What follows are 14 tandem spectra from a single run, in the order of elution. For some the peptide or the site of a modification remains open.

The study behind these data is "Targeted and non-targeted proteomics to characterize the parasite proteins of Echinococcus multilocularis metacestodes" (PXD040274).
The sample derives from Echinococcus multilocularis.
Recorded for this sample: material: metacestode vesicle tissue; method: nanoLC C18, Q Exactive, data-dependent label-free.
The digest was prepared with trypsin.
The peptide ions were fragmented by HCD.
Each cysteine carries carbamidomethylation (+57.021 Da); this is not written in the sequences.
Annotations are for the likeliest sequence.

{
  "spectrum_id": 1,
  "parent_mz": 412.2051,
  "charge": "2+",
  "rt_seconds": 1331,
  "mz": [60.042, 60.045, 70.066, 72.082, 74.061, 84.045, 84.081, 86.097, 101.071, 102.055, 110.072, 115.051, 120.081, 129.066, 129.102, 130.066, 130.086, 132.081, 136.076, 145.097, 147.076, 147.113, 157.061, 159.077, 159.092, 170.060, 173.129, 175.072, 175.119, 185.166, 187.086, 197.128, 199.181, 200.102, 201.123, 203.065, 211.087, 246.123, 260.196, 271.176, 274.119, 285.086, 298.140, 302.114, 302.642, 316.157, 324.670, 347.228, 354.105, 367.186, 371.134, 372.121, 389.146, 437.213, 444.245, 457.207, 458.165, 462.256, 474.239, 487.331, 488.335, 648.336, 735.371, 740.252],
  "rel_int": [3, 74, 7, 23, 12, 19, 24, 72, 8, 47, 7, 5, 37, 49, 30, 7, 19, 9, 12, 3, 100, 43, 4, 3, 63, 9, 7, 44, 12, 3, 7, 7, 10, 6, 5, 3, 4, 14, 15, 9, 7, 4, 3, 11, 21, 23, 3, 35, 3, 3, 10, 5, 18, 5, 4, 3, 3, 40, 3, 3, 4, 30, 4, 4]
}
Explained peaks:
147.076  a2
60.045  a1
86.097  imm L/I
159.092  imm W
175.072  b2
147.113  y1
462.256  y4
347.228  y3
129.102  y1-H2O
648.336  y5
84.081  imm K-NH3
316.157  y5-NH3++
130.086  y1-NH3
389.146  internal SWD
260.196  y2
246.123  internal SW-CO
302.114  internal WD
371.134  internal SWD-H2O
173.129  internal SL-CO
274.119  internal SW
201.123  internal SL
735.371  y6
444.245  y4-H2O
157.061  b2-H2O
324.670  y5++
203.065  internal DS
458.165  b4-H2O
Top hit: SSWDSLK selected as M+1, 0.99
Mods: none | Monoisotopic mass: 821.3919 Da

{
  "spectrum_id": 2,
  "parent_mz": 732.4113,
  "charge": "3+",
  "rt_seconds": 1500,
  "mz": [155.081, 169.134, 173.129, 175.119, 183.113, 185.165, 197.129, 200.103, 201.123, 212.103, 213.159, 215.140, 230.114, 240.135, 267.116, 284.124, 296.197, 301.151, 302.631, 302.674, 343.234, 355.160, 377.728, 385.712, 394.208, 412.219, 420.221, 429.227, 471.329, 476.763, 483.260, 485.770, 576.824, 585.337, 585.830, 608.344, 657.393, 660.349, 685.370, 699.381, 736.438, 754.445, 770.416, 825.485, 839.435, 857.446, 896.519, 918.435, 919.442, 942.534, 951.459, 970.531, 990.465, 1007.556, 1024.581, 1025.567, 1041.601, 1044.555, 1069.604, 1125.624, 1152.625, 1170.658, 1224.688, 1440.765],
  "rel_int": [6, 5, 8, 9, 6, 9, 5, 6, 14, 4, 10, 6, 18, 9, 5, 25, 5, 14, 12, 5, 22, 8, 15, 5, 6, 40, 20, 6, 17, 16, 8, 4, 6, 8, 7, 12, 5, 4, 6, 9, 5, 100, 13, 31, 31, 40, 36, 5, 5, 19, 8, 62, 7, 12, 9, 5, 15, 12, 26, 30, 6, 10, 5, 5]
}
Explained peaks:
754.445  y7
970.531  b9
412.219  internal PGEK
857.446  b8
896.519  y9
839.435  b8-H2O
825.485  y8
1125.624  y11
1069.604  b10
284.124  internal PGE
343.234  y3
420.221  b8-H2O++
942.534  a9
230.114  internal TQ
471.329  y4
476.763  b9-H2O++
377.728  y7++
1041.601  a10
301.151  internal SVN
201.123  internal SL
770.416  b7
608.344  internal PGEKPV
1007.556  y10-NH3
1170.658  b11
213.159  internal LV
185.165  internal LV-CO
699.381  b6
240.135  internal AAP
1024.581  y10
585.337  b5
355.160  internal APGE
173.129  internal SL-CO
585.830  b11++
1152.625  b11-H2O
200.103  internal QA
429.227  b8++
183.113  internal SL-H2O
155.081  internal PG
685.370  b13++
576.824  b11-H2O++
1224.688  y12
657.393  y6
197.129  internal PV
736.438  y7-H2O
1440.765  b14
385.712  b7++
169.134  internal PV-CO
212.103  internal TQ-H2O
485.770  b9++
Top hit: LRESVNASLVTQAAPGEKPVK selected as M+1, 0.99
Mods: none | Monoisotopic mass: 2193.2117 Da

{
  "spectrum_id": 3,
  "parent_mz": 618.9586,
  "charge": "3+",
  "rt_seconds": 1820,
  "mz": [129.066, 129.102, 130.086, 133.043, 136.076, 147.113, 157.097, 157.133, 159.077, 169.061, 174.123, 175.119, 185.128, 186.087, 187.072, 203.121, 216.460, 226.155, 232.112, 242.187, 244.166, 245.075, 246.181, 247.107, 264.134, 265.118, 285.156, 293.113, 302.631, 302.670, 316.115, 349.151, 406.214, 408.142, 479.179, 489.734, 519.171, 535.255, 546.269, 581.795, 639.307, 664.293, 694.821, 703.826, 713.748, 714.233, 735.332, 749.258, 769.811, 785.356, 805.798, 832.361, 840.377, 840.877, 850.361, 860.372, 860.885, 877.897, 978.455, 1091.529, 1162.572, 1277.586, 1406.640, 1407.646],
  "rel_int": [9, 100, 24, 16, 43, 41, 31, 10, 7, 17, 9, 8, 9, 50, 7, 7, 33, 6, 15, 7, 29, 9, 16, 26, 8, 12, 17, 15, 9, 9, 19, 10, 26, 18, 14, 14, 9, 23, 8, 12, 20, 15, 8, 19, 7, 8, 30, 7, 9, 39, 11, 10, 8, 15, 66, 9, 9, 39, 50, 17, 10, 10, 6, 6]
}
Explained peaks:
129.102  a2
850.361  y7
978.455  y8
186.087  internal GQ
136.076  imm Y
147.113  y1
785.356  y13++
877.897  y15++
157.097  b2
735.332  y6
406.214  y3
130.086  y1-NH3
535.255  y4
639.307  y11++
316.115  internal EDA
703.826  y12++
408.142  internal YED
1091.529  y9
285.156  b3
246.181  y2
133.043  imm C(cam)
293.113  internal YE
664.293  y5
840.877  y14-NH3++
479.179  internal YEDA
489.734  y8++
581.795  y10++
265.118  internal YE-CO
157.133  internal AL-CO
349.151  internal GQY
1277.586  y11
1162.572  y10
832.361  y7-H2O
185.128  internal AL
245.075  internal ED
694.821  y12-H2O++
546.269  y9++
840.377  y14-H2O++
187.072  internal DA
159.077  internal DA-CO
242.187  internal LK
1407.646  y12 13C
1406.640  y12
Top hit: VGQYEDALKDAEECVK selected as M+1, 0.99
Mods: only the fixed ones | Monoisotopic mass: 1852.8513 Da

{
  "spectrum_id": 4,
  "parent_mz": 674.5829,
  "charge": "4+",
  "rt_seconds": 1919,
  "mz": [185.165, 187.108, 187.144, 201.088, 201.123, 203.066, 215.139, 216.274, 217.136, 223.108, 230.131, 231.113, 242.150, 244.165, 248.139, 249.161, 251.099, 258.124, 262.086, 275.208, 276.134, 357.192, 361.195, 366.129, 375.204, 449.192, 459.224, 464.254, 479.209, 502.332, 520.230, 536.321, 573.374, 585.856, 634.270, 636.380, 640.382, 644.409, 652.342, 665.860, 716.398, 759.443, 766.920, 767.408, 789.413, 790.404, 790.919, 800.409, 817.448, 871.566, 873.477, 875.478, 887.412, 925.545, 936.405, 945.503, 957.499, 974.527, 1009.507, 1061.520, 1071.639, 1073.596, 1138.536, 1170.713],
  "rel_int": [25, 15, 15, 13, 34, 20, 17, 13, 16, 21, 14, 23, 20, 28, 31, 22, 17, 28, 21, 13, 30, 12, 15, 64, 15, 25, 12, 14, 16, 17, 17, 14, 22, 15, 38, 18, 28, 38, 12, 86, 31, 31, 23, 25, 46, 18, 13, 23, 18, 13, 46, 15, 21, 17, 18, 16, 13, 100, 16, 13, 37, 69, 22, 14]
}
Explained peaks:
366.129  b3
1071.639  y9
716.398  y12++
766.920  y13++
203.066  b2
817.448  y14++
636.380  y11++
479.209  b4
585.856  y10++
536.321  y9++
1170.713  y10
871.566  y7
275.208  y2
Top hit: SDYLQSSDYTTCTVAEVRPMLKK selected as M+3, 0.99
Mods: only the fixed ones | Monoisotopic mass: 2691.2884 Da

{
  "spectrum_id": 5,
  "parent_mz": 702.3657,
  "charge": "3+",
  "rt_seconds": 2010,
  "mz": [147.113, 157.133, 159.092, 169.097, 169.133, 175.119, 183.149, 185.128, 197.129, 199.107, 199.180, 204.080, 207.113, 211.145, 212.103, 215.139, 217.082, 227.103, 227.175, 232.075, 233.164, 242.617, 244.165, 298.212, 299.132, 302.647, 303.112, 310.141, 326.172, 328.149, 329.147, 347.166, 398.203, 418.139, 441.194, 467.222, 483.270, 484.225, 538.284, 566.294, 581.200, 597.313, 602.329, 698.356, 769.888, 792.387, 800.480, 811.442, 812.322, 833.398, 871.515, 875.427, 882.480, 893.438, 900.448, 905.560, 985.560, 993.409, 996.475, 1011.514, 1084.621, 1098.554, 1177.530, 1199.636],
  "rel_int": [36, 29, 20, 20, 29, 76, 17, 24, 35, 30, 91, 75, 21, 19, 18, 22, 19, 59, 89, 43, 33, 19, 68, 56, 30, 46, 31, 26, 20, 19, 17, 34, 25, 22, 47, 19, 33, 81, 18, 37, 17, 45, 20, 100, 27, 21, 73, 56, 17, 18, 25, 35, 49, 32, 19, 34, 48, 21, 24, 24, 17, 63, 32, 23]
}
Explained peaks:
698.356  y6
484.225  y4
175.119  y1
1098.554  y10
811.442  y7
882.480  y8
597.313  y5
566.294  b6
197.129  b2
875.427  b9-H2O
347.166  y3
893.438  b9
299.132  internal PSN
169.133  a2
769.888  y14++
310.141  internal PET-H2O
398.203  b4
1011.514  y9
792.387  b8
328.149  internal PET
242.617  y4++
467.222  internal PSNPA
Top hit: VPSNPAPETLSEALTIHGDR selected as M+1, 0.90
Mods: none | Monoisotopic mass: 2103.0596 Da

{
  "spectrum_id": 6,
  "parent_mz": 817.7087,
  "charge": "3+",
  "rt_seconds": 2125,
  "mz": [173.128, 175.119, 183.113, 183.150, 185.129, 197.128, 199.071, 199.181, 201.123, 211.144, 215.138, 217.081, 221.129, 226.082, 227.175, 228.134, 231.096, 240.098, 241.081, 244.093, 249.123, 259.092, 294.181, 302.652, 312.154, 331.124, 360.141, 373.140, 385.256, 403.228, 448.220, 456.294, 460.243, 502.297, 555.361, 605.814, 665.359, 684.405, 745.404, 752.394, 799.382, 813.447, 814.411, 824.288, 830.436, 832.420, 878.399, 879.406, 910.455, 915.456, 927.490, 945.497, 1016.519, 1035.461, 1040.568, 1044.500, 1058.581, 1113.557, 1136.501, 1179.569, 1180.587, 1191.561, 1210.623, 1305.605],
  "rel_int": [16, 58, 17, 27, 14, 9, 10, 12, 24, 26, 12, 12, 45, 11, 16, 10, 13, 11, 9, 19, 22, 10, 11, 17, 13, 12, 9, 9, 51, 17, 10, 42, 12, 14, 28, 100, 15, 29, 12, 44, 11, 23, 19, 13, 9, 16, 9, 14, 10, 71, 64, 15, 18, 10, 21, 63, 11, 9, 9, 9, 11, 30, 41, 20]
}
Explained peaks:
927.490  y8
175.119  y1
385.256  y3
221.129  a2
456.294  y4
684.405  y6
555.361  y5
813.447  y7
249.123  b2
1040.568  y9
824.288  b7
910.455  y8-NH3
360.141  internal TEE
Top hit: TFEDDTDVTEEQINEEVAPIR selected as M+1, 0.55; else TFEDDTDVTEEQ[+0.9840]INEEVAPIR, 0.40
Either deamidation, or the instrument picked a heavier isotope.

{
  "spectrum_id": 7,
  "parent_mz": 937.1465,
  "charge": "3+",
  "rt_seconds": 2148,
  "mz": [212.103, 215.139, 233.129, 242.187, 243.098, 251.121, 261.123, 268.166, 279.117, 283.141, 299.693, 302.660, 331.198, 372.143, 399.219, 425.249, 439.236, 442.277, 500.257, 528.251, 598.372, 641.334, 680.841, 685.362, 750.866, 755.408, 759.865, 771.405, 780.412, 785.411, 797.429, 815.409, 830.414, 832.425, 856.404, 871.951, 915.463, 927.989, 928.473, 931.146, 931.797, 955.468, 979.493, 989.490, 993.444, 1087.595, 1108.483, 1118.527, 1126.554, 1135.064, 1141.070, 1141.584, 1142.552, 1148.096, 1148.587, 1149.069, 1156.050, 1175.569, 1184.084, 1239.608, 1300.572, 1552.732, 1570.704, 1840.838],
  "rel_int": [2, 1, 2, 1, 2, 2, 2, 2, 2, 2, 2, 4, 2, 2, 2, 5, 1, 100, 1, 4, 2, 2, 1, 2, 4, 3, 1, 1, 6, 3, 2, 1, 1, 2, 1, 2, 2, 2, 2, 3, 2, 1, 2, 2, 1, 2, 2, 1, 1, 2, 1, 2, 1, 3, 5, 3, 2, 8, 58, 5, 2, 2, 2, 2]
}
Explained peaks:
442.277  y4
1184.084  b20++
1175.569  b20-NH3++
780.412  b6-NH3
1239.608  y11
425.249  y4-NH3
528.251  b4
931.146  precursor-NH3+++
785.411  b13++
832.425  y8
399.219  b6++
685.362  y7
261.123  internal PY
1087.595  b9-NH3
979.493  y9
797.429  b6
268.166  internal PAV
915.463  b15++
641.334  b5
233.129  internal PY-CO
439.236  b7-NH3++
1142.552  y10
1126.554  b19++
815.409  y8-NH3
1141.070  y20++
500.257  a4
Top hit: RQNELRPPIYSSQPYFFGADPAVR selected as M+1, 0.90
Mods: none | Monoisotopic mass: 2807.4143 Da

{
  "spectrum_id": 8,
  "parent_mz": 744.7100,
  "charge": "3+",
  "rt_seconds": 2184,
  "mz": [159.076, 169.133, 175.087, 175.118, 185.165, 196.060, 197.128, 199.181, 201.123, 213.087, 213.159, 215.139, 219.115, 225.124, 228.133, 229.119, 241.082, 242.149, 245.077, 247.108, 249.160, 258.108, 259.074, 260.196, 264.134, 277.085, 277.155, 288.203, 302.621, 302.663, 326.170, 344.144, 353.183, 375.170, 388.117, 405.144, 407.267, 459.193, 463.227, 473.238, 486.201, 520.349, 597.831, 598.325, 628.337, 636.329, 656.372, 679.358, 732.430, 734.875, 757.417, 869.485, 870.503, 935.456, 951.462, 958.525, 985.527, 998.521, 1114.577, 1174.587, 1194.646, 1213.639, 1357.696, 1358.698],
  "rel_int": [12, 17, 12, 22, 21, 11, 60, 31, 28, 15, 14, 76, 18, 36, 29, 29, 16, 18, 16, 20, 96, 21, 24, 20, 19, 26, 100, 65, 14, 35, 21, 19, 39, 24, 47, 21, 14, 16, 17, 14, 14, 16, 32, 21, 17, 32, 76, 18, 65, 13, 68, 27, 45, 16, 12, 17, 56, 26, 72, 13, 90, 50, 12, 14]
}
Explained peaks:
1194.646  y10
215.139  a2
732.430  y6
353.183  b3-H2O
225.124  b2-H2O
597.831  y10++
869.485  y7
998.521  y8
375.170  internal M[+15.9949]VQ
405.144  internal QEM[+15.9949]
326.170  internal PVE
260.196  y2
679.358  y11++
463.227  internal PVEH
520.349  y4
1358.698  y11 13C
473.238  internal PDLF
407.267  y3
734.875  y12-NH3++
1357.696  y11
Top hit: ELQEM[+15.9949]VQYPVEHPDLFLK selected as M+1, 0.90
Mods: oxidation on M5 | Monoisotopic mass: 2230.0980 Da

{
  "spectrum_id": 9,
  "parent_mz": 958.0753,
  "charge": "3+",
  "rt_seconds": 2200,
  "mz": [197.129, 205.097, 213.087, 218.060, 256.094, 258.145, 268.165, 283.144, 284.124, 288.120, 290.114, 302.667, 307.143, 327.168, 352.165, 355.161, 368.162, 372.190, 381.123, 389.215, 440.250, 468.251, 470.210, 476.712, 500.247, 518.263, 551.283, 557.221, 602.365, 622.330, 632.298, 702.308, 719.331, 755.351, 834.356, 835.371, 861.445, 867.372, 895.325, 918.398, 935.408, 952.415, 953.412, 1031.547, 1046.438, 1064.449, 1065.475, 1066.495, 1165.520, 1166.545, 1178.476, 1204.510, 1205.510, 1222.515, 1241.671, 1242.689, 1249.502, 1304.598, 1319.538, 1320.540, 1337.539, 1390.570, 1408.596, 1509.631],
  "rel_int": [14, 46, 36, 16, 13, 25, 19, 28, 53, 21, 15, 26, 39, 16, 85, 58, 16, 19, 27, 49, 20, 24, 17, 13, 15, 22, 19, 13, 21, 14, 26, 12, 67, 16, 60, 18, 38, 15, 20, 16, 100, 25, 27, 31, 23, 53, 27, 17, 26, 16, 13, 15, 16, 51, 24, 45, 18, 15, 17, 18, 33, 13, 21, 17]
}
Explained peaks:
935.408  y8
352.165  b3
719.331  y6
834.356  y7
355.161  internal PDAA
284.124  internal PDA
1064.449  y9
1222.515  y11
389.215  y3
205.097  b2
213.087  internal PD
1337.539  y12
381.123  internal YGC
632.298  y5
258.145  y2-NH3
1046.438  y9-H2O
518.263  y4
1408.596  y13
288.120  internal TAD
372.190  y3-NH3
1249.502  b11
1320.540  y12-NH3
1319.538  y12-H2O
1509.631  y14
218.060  internal GC
368.162  internal FYG
1205.510  y11-NH3
1204.510  y11-H2O
500.247  y4-H2O
1390.570  y13-H2O
1178.476  b10
702.308  y6-NH3
Top hit: GFFYGCYPDAALTADGTETDSNENQK selected as M+1, 0.99
Mods: only the fixed ones | Monoisotopic mass: 2870.1977 Da

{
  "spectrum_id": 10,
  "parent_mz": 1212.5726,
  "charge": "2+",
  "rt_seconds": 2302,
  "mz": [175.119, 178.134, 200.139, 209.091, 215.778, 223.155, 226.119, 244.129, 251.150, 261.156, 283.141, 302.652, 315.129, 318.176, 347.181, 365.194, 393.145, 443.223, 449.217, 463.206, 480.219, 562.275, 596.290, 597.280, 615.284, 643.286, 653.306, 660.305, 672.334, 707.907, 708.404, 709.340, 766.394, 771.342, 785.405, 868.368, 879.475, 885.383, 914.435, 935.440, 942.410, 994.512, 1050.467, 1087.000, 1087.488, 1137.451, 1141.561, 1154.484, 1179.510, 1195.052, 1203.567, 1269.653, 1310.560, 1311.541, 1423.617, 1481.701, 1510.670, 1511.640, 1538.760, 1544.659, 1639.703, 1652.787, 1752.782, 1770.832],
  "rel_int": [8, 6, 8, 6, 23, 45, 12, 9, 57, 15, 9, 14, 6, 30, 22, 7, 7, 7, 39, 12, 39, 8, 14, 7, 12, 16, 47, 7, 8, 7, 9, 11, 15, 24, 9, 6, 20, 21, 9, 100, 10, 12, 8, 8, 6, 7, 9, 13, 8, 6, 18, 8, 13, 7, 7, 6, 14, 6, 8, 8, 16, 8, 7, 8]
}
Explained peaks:
251.150  b2
653.306  y6
223.155  a2
449.217  y4
480.219  b4
318.176  y3
771.342  b6
347.181  b3-H2O
885.383  b7
879.475  y8
1203.567  precursor-NH3++
643.286  b5
766.394  y7
261.156  y2
596.290  y5
1154.484  b10
615.284  a5
994.512  y9
942.410  b8
1141.561  y10
914.435  b16++
244.129  y2-NH3
1544.659  b13
1538.760  y14
1770.832  b15
1087.000  y19++
1269.653  y11
562.275  y10-H2O++
1652.787  y15
365.194  b3
1137.451  b10-NH3
868.368  b7-NH3
Top hit: HLNDYQNGPDKFDLLGFMGNK selected as M+1, 0.99
Mods: none | Monoisotopic mass: 2422.1376 Da

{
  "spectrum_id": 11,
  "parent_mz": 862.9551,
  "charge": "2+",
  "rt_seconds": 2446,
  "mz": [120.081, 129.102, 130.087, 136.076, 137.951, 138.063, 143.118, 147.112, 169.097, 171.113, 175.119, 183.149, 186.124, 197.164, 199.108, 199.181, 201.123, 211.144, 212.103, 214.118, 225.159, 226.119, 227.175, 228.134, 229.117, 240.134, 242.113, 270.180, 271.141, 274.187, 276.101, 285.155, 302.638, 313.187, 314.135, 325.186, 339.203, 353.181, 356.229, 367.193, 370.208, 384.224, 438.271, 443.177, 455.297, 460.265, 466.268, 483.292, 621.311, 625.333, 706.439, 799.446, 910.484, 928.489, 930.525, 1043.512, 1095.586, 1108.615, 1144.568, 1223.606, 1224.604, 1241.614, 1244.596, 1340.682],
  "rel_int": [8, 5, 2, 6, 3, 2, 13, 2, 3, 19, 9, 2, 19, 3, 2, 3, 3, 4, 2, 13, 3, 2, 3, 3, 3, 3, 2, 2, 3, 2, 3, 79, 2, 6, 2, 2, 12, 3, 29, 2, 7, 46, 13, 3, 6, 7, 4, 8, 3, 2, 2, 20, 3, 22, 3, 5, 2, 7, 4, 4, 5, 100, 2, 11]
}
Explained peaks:
1241.614  y10
285.155  b3
384.224  b4
356.229  a4
928.489  y7
799.446  y6
186.124  internal NV-CO
171.113  b2
143.118  a2
214.118  internal NV
1340.682  y11
175.119  y1
483.292  b5
460.265  y3
455.297  a5
313.187  internal NVV
1224.604  y10-H2O 13C
1043.512  y8
466.268  b5-NH3
1223.606  y10-H2O
1144.568  y9
211.144  internal PL
443.177  internal PTDE
910.484  y7-H2O
228.134  internal IN
621.311  y10++
274.187  y2
314.135  internal PTD
183.149  internal PL-CO
367.193  b4-NH3
199.108  internal PT
625.333  internal PLEWV
Top hit: GINVVPTDEPLEWVR selected as M+1, 0.99
Mods: none | Monoisotopic mass: 1722.8941 Da

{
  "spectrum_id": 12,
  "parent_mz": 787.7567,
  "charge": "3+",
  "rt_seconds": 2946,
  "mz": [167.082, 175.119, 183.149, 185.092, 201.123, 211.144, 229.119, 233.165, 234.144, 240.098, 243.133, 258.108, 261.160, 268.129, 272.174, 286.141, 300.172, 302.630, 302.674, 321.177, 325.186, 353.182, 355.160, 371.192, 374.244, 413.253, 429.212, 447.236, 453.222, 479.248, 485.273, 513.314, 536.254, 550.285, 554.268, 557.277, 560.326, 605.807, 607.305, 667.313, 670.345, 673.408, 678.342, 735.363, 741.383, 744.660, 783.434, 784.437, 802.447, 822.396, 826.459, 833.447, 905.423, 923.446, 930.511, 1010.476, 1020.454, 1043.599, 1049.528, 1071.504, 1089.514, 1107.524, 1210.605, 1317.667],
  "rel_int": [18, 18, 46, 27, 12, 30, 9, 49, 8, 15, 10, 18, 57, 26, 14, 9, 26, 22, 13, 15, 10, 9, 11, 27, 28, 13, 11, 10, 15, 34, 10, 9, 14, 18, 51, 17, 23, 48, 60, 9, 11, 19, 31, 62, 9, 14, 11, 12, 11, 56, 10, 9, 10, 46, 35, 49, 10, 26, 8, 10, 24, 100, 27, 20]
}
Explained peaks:
1107.524  y13
735.363  y9
607.305  y7
261.160  b2
822.396  y10
554.268  y13++
233.165  a2
1010.476  y12
923.446  y11
183.149  internal LP-CO
930.511  b7
479.248  y5
678.342  y8
211.144  internal LP
374.244  b3
185.092  internal PS
371.192  internal LEQ
1043.599  b8
268.129  internal PST-H2O
300.172  internal LW
1089.514  y13-H2O
560.326  b4
1317.667  y15
673.408  b5
258.108  internal EQ
550.285  y6
167.082  internal PS-H2O
240.098  internal EQ-H2O
321.177  y3
453.222  y11-H2O++
272.174  internal LW-CO
413.253  internal LLW
784.437  b6-H2O
802.447  b6
429.212  internal WLE
243.133  internal LE
353.182  internal LEQ-H2O
286.141  internal PST
234.144  y2
Top hit: FLLWLEQLPLPSTSGAGAGTSSK selected as M+1, 0.99
Mods: none | Monoisotopic mass: 2359.2424 Da

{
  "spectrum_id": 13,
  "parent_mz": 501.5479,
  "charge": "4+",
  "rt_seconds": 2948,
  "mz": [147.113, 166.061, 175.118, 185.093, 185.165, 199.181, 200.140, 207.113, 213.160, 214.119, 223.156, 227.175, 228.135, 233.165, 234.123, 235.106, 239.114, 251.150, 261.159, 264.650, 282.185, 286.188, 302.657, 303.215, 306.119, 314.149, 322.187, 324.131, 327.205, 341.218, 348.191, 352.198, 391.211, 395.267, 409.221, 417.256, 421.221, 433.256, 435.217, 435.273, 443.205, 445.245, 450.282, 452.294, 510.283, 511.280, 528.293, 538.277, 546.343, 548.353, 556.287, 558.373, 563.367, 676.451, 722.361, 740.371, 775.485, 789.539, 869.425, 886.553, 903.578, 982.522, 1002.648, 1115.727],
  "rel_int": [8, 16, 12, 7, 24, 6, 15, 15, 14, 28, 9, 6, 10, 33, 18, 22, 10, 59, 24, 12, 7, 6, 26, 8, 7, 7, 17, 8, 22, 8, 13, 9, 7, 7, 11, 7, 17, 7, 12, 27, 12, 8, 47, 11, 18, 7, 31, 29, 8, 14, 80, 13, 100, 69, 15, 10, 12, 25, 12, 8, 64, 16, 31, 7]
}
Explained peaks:
563.367  y4
556.287  b5
676.451  y5
903.578  y7
251.150  b2
450.282  y3
233.165  internal FL-CO
1002.648  y8
528.293  a5
538.277  b5-H2O
214.119  internal VN
789.539  y6
261.159  internal FL
185.165  internal LV-CO
327.205  internal LVN
235.106  internal SF
982.522  b9-H2O
722.361  b7-H2O
207.113  internal SF-CO
200.140  internal NL-CO
213.160  internal LV
558.373  y9++
348.191  internal SFL
435.217  b8-H2O++
443.205  internal HTGF
869.425  b8-H2O
409.221  b4
452.294  y7++
228.135  internal NL
740.371  b7
239.114  internal HT
352.198  b3
223.156  a2
341.218  internal NLL
303.215  y2
147.113  y1
445.245  internal PSFL
546.343  y4-NH3
886.553  y7-NH3
282.185  y4++
391.211  b4-H2O
433.256  y3-NH3
1115.727  y9
395.267  y6++
185.093  internal PS
227.175  internal LL
199.181  internal LL-CO
286.188  y2-NH3
Top hit: LHTGFPSFLVNLLIFRK selected as M+1, 0.99
Mods: none | Monoisotopic mass: 2001.1564 Da

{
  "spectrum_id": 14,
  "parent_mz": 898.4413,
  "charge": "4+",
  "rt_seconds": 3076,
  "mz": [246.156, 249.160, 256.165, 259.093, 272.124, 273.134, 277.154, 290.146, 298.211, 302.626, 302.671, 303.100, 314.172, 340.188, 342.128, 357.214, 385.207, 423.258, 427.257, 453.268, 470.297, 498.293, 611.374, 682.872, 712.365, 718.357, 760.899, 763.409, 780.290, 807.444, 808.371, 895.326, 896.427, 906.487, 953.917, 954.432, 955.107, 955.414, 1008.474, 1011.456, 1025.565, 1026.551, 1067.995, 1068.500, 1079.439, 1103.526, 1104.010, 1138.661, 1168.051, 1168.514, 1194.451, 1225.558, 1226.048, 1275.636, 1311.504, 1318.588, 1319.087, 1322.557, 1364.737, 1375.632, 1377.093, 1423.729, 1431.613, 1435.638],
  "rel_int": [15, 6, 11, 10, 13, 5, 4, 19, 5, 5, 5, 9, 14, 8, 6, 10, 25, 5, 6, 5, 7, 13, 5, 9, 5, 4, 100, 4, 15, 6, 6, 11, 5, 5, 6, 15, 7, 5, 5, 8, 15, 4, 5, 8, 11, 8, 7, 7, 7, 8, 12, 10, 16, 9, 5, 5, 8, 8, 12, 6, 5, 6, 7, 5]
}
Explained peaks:
385.207  b4
290.146  y2
780.290  y6
314.172  internal AEI
498.293  b5
272.124  internal AAE
1194.451  y10
256.165  b3
1079.439  y9
895.326  y7
357.214  a4
1225.558  y21++
1319.087  y22++ 13C
1011.456  y17++
1068.500  y27+++
1103.526  y19++
1322.557  y11
470.297  a5
1168.051  y20++
1375.632  y23++
427.257  internal AEIL
896.427  y15++
1318.588  y22++
1067.995  y18++
611.374  b6
1435.638  y12
Top hit: LAAEILVQNWDEALDDVEKLKDAIDCQSDDR selected as M+3, 0.95
Mods: only the fixed ones | Monoisotopic mass: 3586.7097 Da